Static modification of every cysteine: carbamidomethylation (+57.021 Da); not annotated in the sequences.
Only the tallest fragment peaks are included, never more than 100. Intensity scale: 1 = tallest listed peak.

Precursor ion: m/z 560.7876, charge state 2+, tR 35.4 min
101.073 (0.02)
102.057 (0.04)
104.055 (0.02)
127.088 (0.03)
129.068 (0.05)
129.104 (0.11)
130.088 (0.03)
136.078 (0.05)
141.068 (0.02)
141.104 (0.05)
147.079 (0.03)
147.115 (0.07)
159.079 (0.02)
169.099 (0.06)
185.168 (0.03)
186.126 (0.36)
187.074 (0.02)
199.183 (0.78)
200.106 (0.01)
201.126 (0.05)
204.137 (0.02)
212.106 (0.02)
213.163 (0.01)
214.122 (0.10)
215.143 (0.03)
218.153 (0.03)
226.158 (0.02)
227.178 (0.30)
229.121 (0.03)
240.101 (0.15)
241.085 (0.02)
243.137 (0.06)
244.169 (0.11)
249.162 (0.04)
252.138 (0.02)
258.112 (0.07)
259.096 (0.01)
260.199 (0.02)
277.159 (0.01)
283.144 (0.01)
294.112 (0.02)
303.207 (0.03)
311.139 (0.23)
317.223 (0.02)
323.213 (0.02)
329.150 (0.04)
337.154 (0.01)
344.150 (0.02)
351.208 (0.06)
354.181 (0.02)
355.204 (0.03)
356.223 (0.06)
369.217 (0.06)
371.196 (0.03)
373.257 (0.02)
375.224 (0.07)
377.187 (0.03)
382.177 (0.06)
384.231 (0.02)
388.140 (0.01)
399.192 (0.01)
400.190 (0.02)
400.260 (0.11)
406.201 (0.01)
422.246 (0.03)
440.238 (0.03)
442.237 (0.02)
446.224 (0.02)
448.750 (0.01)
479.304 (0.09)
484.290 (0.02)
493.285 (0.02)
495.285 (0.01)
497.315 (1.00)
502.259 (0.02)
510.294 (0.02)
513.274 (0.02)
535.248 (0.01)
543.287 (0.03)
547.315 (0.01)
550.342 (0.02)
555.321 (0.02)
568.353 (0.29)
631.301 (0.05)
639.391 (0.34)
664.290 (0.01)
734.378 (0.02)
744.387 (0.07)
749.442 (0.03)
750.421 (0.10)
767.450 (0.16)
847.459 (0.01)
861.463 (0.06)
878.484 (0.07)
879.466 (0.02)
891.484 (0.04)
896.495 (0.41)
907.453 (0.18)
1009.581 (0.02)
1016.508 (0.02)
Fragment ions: 147.12: y1 +K | 244.17: y2 +P | 502.26: y4 +EE | 631.30: y5 +E | 744.39: y6 +L | 907.45: y7 +Y | 214.12: b2 +NV | 377.19: b3 +Y | 129.10: y1-18 | 130.09: y1-17 | 226.16: y2-18 | 355.20: y3-18 | 186.13: a2 | 102.06: immonium E | 136.08: immonium Y
Best hit: NVYLEEEPK (0.99)
Chemical formula: C50H77N11O18
Calculated monoisotopic mass: 1119.5448 Da
Precursor mass error: +14.1 ppm
Backbone bonds with an ion: 6 of 8
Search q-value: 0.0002
Precursor neutral mass: 1119.561 Da
Order taken from the database: N1-V2

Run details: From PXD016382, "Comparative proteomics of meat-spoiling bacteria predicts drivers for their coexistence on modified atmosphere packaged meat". Experimental condition: material: bacterial cells; medium: meat simulation medium; time: exponential growth phase. Protease for the digest: trypsin. Instrument: Q Exactive HF-X; fragmentation: HCD.